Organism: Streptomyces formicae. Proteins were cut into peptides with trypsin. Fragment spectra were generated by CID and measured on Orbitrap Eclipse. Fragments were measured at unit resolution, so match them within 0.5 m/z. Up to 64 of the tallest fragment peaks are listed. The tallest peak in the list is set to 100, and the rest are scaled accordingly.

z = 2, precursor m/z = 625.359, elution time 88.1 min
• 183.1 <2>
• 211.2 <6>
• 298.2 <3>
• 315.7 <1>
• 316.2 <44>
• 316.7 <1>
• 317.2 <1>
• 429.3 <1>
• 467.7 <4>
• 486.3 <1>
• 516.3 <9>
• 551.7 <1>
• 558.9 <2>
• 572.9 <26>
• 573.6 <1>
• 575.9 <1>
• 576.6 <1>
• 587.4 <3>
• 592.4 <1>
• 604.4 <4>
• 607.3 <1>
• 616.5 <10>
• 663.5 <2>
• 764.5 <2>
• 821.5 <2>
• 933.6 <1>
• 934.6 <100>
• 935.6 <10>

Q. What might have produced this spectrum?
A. (tmtpro)-WTATGLPLS
Confidence: high

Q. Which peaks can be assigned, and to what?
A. y3 316.2, y6 587.4, b2 592.4, b3 663.5, b4 764.5, b5 821.5, b6 934.6, y3-H2O 298.2, prec-H2O 2+ 616.5, b6 13C 935.6